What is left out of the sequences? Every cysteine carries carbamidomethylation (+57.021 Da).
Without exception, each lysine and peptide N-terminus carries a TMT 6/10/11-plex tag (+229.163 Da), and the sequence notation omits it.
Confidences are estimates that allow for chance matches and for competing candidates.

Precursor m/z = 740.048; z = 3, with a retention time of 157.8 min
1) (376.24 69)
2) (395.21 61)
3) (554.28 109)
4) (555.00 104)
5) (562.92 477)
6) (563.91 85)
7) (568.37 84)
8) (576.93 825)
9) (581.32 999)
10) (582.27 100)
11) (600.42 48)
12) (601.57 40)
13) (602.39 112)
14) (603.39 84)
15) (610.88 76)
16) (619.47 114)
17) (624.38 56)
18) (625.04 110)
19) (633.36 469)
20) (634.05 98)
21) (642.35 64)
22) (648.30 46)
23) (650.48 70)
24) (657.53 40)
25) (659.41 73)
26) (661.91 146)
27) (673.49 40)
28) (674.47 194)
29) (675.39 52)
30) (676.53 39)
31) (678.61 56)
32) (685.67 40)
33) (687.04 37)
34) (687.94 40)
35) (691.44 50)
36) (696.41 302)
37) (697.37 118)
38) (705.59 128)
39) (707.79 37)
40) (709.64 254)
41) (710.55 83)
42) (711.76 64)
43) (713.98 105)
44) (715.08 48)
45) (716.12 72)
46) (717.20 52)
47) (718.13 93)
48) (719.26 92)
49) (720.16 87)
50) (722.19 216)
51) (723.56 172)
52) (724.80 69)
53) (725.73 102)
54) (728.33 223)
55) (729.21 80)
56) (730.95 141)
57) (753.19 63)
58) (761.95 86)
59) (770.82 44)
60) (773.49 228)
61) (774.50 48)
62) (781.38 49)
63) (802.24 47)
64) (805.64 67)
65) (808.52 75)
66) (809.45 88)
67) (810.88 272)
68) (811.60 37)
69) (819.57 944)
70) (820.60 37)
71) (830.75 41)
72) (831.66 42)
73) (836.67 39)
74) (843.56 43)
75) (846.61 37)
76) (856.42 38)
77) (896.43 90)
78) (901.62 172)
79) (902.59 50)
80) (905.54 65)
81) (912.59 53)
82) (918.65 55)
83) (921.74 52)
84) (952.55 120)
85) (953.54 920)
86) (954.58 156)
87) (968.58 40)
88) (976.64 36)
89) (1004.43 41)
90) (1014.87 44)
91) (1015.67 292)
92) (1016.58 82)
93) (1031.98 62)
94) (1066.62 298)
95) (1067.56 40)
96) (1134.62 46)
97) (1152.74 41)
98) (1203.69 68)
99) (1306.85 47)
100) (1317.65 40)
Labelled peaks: 395.21 [y3 +GYR] | 581.32 [y4 +W] | 696.41 [y5 +N(+0.98)] | 809.45 [y6 +L] | 896.43 [y7 +S] | 953.54 [y8 +G] | 1066.62 [y9 +I] | 1203.69 [y10 +H] | 602.39 [y10^2] | 1317.65 [y11 +N] | 659.41 [y11^2] | 723.56 [y12^2 +Q] | 808.52 [y14^2 +AV] | 674.47 [b4] | 773.49 [b5 +V] | 901.62 [b6 +Q] | 1015.67 [b7 +N] | 1152.74 [b8 +H] | 576.93 [b8^2] | 633.36 [b9^2 +I] | 661.91 [b10^2 +G] | 705.59 [b11^2 +S] | 761.95 [b12^2 +L] | 819.57 [b13^2 +N(+0.98)] | 912.59 [b14^2 +W] | 582.27 [y4 isotope] | 675.39 [b4 isotope] | 697.37 [y5 isotope] | 774.50 [b5 isotope] | 902.59 [b6 isotope] | 954.58 [y8 isotope] | 1016.58 [b7 isotope] | 1067.56 [y9 isotope]
Peptide candidates:
1. MIEAVQNHIGSLN(+0.98)WGYR: 99%
Mods: deamidation on N13 | Elemental formula: C96[13C]4H153N26[15N]O28S | Theoretical neutral mass: 2217.1204 Da | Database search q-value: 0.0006 | Protein match: Thioredoxin reductase 1, cytoplasmic (TXNRD1, Q16881) | Residues: 251-267 | Species: Homo sapiens | Neutral mass: 2217.122 Da | Stretches of unproven order: M1-E3, G15-R17

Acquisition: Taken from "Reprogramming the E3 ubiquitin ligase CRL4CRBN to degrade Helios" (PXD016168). Origin (species): Homo sapiens. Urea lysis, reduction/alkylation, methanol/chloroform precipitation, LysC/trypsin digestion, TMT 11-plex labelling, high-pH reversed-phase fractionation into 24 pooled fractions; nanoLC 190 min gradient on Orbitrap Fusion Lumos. Recorded for this sample: run type: fraction series; strain: Jurkat; material: cells; health: T-cell acute lymphoblastic leukemia cell line; time: 4 hours; tmt channels: vehicle (DMSO) x3, ALV1 1 µM, ALV2 1 µM; fraction: 19. Digested with trypsin. How were the spectra acquired? On Orbitrap Fusion Lumos, using CID. Expect fragment mass errors of up to 0.5 m/z.